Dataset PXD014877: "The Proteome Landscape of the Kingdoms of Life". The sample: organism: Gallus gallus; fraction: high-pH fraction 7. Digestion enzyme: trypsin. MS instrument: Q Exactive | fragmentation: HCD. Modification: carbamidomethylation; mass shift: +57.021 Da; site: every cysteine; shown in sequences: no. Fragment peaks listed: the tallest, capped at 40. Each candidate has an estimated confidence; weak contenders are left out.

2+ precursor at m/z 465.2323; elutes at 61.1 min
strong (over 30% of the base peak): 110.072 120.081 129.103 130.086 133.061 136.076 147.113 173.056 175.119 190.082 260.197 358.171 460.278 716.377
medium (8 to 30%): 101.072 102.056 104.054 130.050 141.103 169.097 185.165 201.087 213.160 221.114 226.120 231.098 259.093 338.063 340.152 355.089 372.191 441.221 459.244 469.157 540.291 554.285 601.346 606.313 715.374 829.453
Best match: EEVLTPAGN
Match confidence: good, 95%
Molecular formula: C39H64N10O16
Termini: one end was not made by the enzyme
Stretches of unproven order: V3-T5, P6-A7
Assigned peaks:
m/z 133.06: y1
m/z 190.08: y2
m/z 358.17: y4
m/z 259.09: b2
m/z 173.06: y2-NH3
m/z 340.15: b3-H2O
m/z 554.29: b5-H2O
m/z 102.06: a1
m/z 231.10: a2
m/z 226.12: PAG internal